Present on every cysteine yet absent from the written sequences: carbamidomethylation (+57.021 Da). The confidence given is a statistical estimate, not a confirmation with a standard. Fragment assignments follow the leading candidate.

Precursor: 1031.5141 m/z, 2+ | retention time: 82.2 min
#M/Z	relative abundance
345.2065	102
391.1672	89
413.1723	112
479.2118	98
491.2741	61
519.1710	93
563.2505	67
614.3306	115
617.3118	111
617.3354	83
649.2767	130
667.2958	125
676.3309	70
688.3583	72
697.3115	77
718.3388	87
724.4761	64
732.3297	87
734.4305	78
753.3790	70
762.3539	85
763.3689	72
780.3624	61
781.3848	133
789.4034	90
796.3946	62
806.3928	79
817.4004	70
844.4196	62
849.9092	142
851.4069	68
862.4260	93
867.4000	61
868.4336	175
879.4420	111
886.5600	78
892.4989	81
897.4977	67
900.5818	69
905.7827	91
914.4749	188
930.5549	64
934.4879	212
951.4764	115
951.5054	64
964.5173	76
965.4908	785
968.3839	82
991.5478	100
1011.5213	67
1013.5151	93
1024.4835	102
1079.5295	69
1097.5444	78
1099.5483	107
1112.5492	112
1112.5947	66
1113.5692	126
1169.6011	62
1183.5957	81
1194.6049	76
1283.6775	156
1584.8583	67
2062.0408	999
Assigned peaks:
- 345.2065: y3
- 868.4336: y8
- 965.4908: y9
- 1112.5492: y10
- 1183.5957: y11
- 479.2118: b4
- 667.2958: b6
- 780.3624: b7
- 879.4420: b8
- 1097.5444: b10
- 1194.6049: b11
- 851.4069: y8-NH3
- 649.2767: b6-H2O
- 762.3539: b7-H2O
- 1079.5295: b10-H2O
- 2062.0408: prec
Match: YSDLTSLVAFPSSSVYPTK, probability 90%
Modified residues: none
Chemical formula: C95H144N20O31
Precursor error: -8.2 ppm
Intensity explained: 42%
Cleavages seen: 8 of 18
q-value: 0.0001
Protein: DNA replication licensing factor MCM3 (MCM3, A4FUD9)
Location: 159-177
Taxon: Bos taurus
Precursor neutral mass: 2061.014 Da
Residues the ladder does not order: Y1-L4, T5-S6, S12-Y16, P17-K19

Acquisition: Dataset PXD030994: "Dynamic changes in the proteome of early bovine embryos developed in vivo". The sample was prepared from Bos taurus. Embryo pools lysed, reduced, alkylated and Trypsin/LysC digested with PreOmics iST kit; one embryo-equivalent (~300 ng) on Aurora C18 nanoLC column, 120 min gradient, timsTOF Pro DDA-PASEF; spectral counting quantification. Protein digestion was performed with trypsin. Spectra were acquired on timsTOF Pro.